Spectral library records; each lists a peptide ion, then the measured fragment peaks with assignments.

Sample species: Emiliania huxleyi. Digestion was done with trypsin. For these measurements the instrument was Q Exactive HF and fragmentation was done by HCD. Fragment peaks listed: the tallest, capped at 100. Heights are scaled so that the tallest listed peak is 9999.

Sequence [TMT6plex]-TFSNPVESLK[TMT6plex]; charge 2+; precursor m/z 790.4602
```
100.104	129
101.071	122
120.081	1142 [F immonium]
133.044	168
136.076	316
155.082	120
158.093	109
166.087	221
169.134	664 [internal PV-CO]
173.150	1387
175.119	627
175.156	340
176.160	882
181.097	126
185.092	179
186.153	887
188.160	793
195.077	118
197.129	316 [internal PV]
199.108	112
201.124	245 [internal SL]
213.087	123
229.167	590
230.170	9999 [intact tag]
235.108	111 [internal FS]
247.197	340
248.181	815
259.197	340
264.070	111
273.213	675
287.192	864
294.145	121
301.208	429
301.244	261
303.223	1149 [a1]
308.106	263
313.208	438
313.244	216
315.259	389
317.203	191
326.117	109
326.172	252 [internal PVE]
329.239	110
330.215	118
330.234	237
331.218	2459 [b1]
343.255	455
345.197	299
358.229	275
376.276	3781 [y1]
395.193	120
406.266	121
433.298	108
450.291	644 [a2]
460.278	368 [b2-H2O]
469.335	108
478.287	1196 [b2]
489.360	910 [y2]
529.281	190
537.323	682 [a3]
543.334	204
547.309	329 [b3-H2O]
565.318	1166 [b3]
576.393	1764 [y3]
633.355	188
634.339	291
642.367	116
651.367	585 [a4]
661.351	402 [b4-H2O]
679.362	2077 [b4]
687.424	289 [y4-H2O]
705.435	649 [y4]
776.415	252 [b5]
804.505	206 [y5]
828.431	273
875.483	323 [b6]
901.556	1420 [y6]
1004.525	433 [b7]
1015.599	113 [y7]
1091.556	118 [b8]
1102.630	221 [y8]
1410.157	310
1423.782	105
```
Confidence: 0.99

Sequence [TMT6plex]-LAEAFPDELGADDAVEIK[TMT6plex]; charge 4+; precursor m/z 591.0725
```
101.072	238
102.055	562 [E immonium]
103.055	395
120.081	7177 [F immonium]
136.076	492
141.066	223
141.102	288
143.118	315 [internal LG-CO]
154.086	555
155.082	298
159.077	186 [internal AD-CO]
159.092	213
167.082	203
169.097	311
169.134	194
171.113	408 [internal LG]
173.150	301
175.119	504
176.160	213
182.082	186
183.113	256
185.056	260
185.092	682 [internal PD-CO]
186.124	204
186.153	268
187.072	383 [internal AD]
188.160	226
197.129	1878
199.108	674
201.124	581 [internal VE-CO]
213.087	2778 [internal PD]
213.123	199
215.139	434 [internal EL-CO]
225.124	392 [internal EL-H2O]
227.103	1348
229.119	704 [internal VE]
229.167	195
230.171	5439 [intact tag]
231.061	482 [internal DD]
243.134	209 [internal EL]
244.093	527 [internal GAD]
245.077	413 [internal DE]
248.181	1385
263.139	209
263.192	197
267.171	300
270.109	184
284.088	199
302.099	491 [internal ADD]
314.135	296
315.260	620 [a1]
324.119	281 [internal PDE-H2O]
329.239	225
331.218	197
331.255	244
341.110	255
342.130	2109 [internal PDE]
343.255	1308 [b1]
344.145	242
351.190	452
359.120	412 [internal GADD]
359.249	229 [y1-NH3]
375.273	471
376.276	9999 [y1]
409.209	396
414.292	1197 [b2]
433.298	654
444.285	290
447.313	193
455.214	453 [internal PDEL]
477.324	243
487.309	211
488.357	245
489.360	5004 [y2]
511.332	338
515.340	572 [a3]
529.318	307
543.335	3562 [b3]
547.341	634
571.393	216
586.377	468 [a4]
600.393	1094 [y3-H2O]
603.403	209
611.332	193
613.368	237
614.372	5361 [b4]
618.403	3183 [y3]
629.383	256
642.403	348
660.425	505
686.406	222
698.299	191
717.472	475 [y4]
733.445	951 [a5]
742.464	199
761.440	2915 [b5]
789.470	295
813.327	215
973.520	286 [b7]
1102.562	320 [b8]
```
Confidence: 0.99

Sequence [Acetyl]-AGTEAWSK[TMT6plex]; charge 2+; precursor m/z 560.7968
```
102.055	438 [E immonium]
110.072	246
113.071	711
114.055	1409 [b1]
120.081	270
132.081	176
136.076	319
141.066	3488 [internal GT-H2O]
153.066	262 [b2-H2O]
155.082	337
158.093	215
159.077	660 [internal GT]
159.092	1044 [W immonium]
171.077	806 [b2]
173.092	156 [internal EA-CO]
173.150	1159
175.119	477
175.157	327
176.160	853
185.092	160
186.153	657
187.087	296
188.160	713
201.087	616 [internal EA]
203.103	181 [internal TE-CO]
208.108	255
212.103	190
213.087	943 [internal TE-H2O]
226.119	892
228.098	355
229.167	604
229.173	101
230.170	9999 [intact tag]
231.098	363 [internal TE]
236.103	770
241.082	165
242.114	1053
244.093	243
244.129	410 [a3]
248.181	1057
254.114	8358 [b3-H2O]
258.124	208 [internal AW]
270.109	1284
272.124	1322 [b3]
273.213	246
284.124	236 [internal TEA-H2O]
287.192	659
288.204	210
289.208	1342
299.192	323
302.135	222 [internal TEA]
303.224	138
313.244	178
316.199	397
316.684	194
317.203	5688
331.219	288
341.146	713
355.161	601
359.157	254 [internal GTEA]
359.250	272 [y1-NH3]
365.146	236
375.272	146
376.276	5152 [y1]
383.156	4109 [b4-H2O]
384.281	312
400.276	259
401.167	821 [b4]
402.292	1752
412.276	651
429.284	106
430.287	2227
432.229	183
445.298	314 [y2-H2O]
448.297	1848
454.194	513 [b5-H2O]
462.305	315
463.308	7297 [y2]
489.251	219
489.360	285
515.303	188
516.307	242
543.371	422
546.382	404
631.377	215 [y3-H2O]
649.388	2315 [y3]
720.425	652 [y4]
962.578	210
```
Confidence: 0.99

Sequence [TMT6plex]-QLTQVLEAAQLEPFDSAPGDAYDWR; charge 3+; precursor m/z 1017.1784
```
101.071	602 [Q immonium]
102.055	674 [E immonium]
115.087	1214 [internal AA-CO]
116.071	487
120.081	3340 [F immonium]
132.081	247
136.076	1272 [Y immonium]
143.082	1188 [internal AA]
155.082	751 [internal PG]
157.109	520 [y1-H2O]
158.093	830 [y1-NH3]
159.092	1156 [W immonium]
169.097	444 [internal AP]
173.092	540 [internal EA-CO]
175.119	3178 [y1]
181.097	499
183.077	886 [internal EA-H2O]
183.150	632
185.165	1006 [internal VL-CO]
188.160	475
196.145	748
197.129	2243 [internal LT-H2O]
200.103	2159 [internal AQ]
201.087	749 [internal EA]
207.113	513
211.144	434
212.103	785
213.088	236
213.160	1126 [internal VL]
214.155	773 [internal QL-CO]
215.139	1007 [internal LT]
217.097	375
217.134	3960 [internal PF-CO]
224.140	991
225.124	1181 [internal LE-H2O]
226.108	377
226.119	259 [internal APG]
230.171	3703 [intact tag]
238.119	529
242.150	774 [internal QL]
243.134	4990 [internal LE]
245.129	1555 [internal PF]
247.197	395
248.181	749
263.103	646 [internal FD]
268.166	478
270.109	1405 [internal PGD]
271.140	640 [internal AAQ]
273.213	226
277.679	2331
296.161	241 [internal LEA-H2O]
299.151	240
301.208	248
314.171	1278 [internal LEA]
327.146	248
330.234	615 [a1]
332.125	652 [internal FDS-H2O]
341.146	439 [internal APGD]
341.708	2871
342.202	619 [internal VLE]
343.255	535
344.172	709 [y2-NH3]
350.135	393 [internal FDS]
350.714	673
353.183	575 [internal QLE-H2O]
354.166	918
358.229	2717 [b1]
360.156	3088 [internal PFD]
361.199	9999 [y2]
371.193	700 [internal QLE]
372.245	223
376.276	1841
386.251	563
399.747	438
400.248	6386
429.178	724
447.188	595 [internal PFDS]
447.314	247
456.790	5073
471.314	2259 [b2]
472.220	241
473.329	255
476.227	501 [y3]
521.312	1822
554.351	1490 [b3-H2O]
556.830	848
572.362	1507 [b3]
589.387	356
639.290	479 [y4]
656.393	226
682.410	765 [b4-H2O]
700.420	7480 [b4]
710.326	1120 [y5]
771.494	488 [a5]
799.488	9115 [b5]
912.572	1841 [b6]
979.429	2357 [y8]
1041.616	1070 [b7]
1112.651	674 [b8]
1403.127	781
```
Confidence: 0.99

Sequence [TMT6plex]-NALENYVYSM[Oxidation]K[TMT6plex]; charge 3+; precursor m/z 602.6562
```
102.055	251 [E immonium]
110.072	220
119.049	867
120.081	114
136.076	9999 [Y immonium]
153.066	134
154.050	249
155.082	160
169.134	159
173.150	191
176.160	183
178.087	192
186.153	141
187.108	273
188.160	149
193.142	151
197.129	115
200.038	106
223.108	363 [internal YS-CO]
226.082	635 [internal EN-H2O]
229.167	124
230.161	482 [y2-CH4SO++]
230.170	2849 [intact tag]
233.092	213 [internal YS-H2O]
235.075	119 [internal SM[Oxidation]]
235.144	350
244.093	199 [internal EN]
247.197	132
248.181	435
250.119	272
250.674	147
251.103	170 [internal YS]
262.160	131 [y2++]
264.671	205
273.213	168
273.676	652 [y3-CH4SO++]
301.244	194
305.675	370 [y3++]
313.244	125
316.218	125 [a1]
328.708	152
329.192	140
343.207	234
344.125	294
344.213	724 [b1]
359.249	150 [y1-NH3]
376.276	3850 [y1]
386.261	149
387.255	454 [a2]
399.727	148
400.228	410
415.250	2401 [b2]
433.297	102
447.313	295
459.313	1415 [y2-CH4SO]
467.745	385
489.360	149
491.304	121
500.339	225 [a3]
523.312	429 [y2]
528.335	2051 [b3]
546.345	2132 [y3-CH4SO]
556.330	172
610.343	786 [y3]
629.382	227 [a4]
638.370	111
646.288	198
656.393	156
657.377	1648 [b4]
691.398	175
709.408	1376 [y4-CH4SO]
743.424	148 [a5]
770.419	136
771.420	2392 [b5]
773.407	189 [y4]
808.477	171 [y5-CH4SO]
871.400	182
906.488	376 [a6]
934.483	657 [b6]
```
Confidence: 0.99

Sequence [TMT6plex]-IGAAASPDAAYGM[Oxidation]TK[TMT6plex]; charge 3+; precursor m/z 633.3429
```
110.072	892
115.087	377
116.071	268
119.050	771
120.081	697
124.040	712
136.076	7763 [Y immonium]
141.066	380 [internal AS-H2O]
141.102	396
157.098	361 [internal SP-CO]
158.093	516
159.077	400 [internal AS]
167.082	346 [internal SP-H2O]
169.097	392
173.150	732
175.119	1371
175.157	244
176.160	620
185.092	1277 [internal SP]
186.153	619
187.072	283 [internal DA]
188.160	620
205.065	323 [internal GM[Oxidation]]
207.113	561
212.103	259
213.087	8412 [internal PD]
221.092	366 [internal YG]
226.119	261
229.167	389
230.161	383 [y2-H2O++]
230.171	9999 [intact tag]
238.119	492 [internal ASP-H2O]
247.197	323
248.181	1611
256.129	283 [internal ASP]
257.663	506
271.679	598
273.213	536
282.108	237 [internal SPD-H2O]
284.124	3242 [internal PDA]
300.119	1401 [internal SPD]
300.190	1031
301.208	364
301.244	351
303.678	685 [y3-H2O++]
304.129	262
309.156	358
309.195	346
313.244	247
315.260	720 [a1]
317.203	286
329.239	314
332.189	436 [y4-H2O++]
341.708	260
343.255	1289 [b1]
345.198	338
350.714	239
353.146	547
355.161	357 [internal PDAA]
358.229	290
373.172	266
376.238	507
376.276	6699 [y1]
386.260	265
393.234	324
400.276	1012 [b2]
402.255	279
424.183	289
433.298	438
443.319	580 [a3]
447.313	269
447.748	1100
458.758	271
459.313	976 [y2-H2O]
471.313	2411 [b3]
473.330	324
477.324	3632 [y2]
487.309	427
489.360	355
514.355	582 [a4]
515.302	339
542.351	4502 [b4]
560.361	1289 [y3-CH4SO]
570.382	244
585.392	451 [a5]
599.372	438
601.341	271
601.384	424
613.388	4399 [b5]
617.383	4350 [y4-CH4SO]
624.359	402 [y3]
672.425	600 [a6]
681.381	1095 [y4]
682.410	1114 [b6-H2O]
700.420	4084 [b6]
780.446	764 [y5-CH4SO]
815.446	306
886.484	238
912.500	1000 [b8]
983.539	264 [b9]
```
Confidence: 0.99